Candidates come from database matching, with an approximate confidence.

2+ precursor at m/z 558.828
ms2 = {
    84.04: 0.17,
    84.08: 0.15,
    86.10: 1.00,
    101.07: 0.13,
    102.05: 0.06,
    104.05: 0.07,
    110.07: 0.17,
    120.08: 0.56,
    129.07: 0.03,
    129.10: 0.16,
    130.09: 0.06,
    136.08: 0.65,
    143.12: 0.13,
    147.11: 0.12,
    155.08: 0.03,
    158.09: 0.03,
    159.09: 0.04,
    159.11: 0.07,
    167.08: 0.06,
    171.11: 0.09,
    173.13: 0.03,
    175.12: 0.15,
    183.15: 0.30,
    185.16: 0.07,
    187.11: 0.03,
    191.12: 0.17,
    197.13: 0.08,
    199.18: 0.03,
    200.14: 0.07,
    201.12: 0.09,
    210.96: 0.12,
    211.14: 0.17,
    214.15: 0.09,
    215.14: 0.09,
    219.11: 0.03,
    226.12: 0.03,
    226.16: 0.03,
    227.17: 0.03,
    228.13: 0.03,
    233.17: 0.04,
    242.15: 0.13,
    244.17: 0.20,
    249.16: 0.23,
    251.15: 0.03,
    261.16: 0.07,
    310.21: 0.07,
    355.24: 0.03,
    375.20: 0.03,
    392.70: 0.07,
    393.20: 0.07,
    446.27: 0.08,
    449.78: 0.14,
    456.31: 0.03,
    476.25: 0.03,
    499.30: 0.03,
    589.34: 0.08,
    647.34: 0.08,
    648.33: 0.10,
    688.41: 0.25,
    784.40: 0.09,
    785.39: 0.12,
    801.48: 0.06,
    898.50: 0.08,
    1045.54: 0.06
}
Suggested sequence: FAPIVLTMPK, 0.99
PTMs: none
Molecular formula: C54H89N11O12S
Calculated mass: 1115.6413 Da
Explained intensity: 42%
Backbone bonds with an ion: 8 of 9
Protein match: Cartilage intermediate layer protein 1 (CILP, O75339)
Residues: 282-291
Neutral mass: 1115.641 Da
Order not fixed by the main ion series: F1-A2
What each peak is: y1 147.11 | y2 244.17 | y3 375.20 | y4 476.25 | y5 589.34 | y6 688.41 | y7 801.48 | y8(2+) 449.78 | b2 219.11 | y1-H2O 129.10 | y1-NH3 130.09 | y2-H2O 226.16 | a2 191.12 | int PIV 310.21 | Imm-K-NH3 84.08 | Imm-L/I 86.10 | Imm-M 104.05 | Imm-F 120.08

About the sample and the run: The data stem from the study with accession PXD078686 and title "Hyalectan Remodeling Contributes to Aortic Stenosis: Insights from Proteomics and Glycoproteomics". The sample derives from Homo sapiens. Recorded for this sample: material: aortic valve leaflet; extract: 4 M guanidine hydrochloride extract (core matrisome), deglycosylated. Proteins were subjected to digestion with trypsin. Measured on Q Exactive HF (HCD).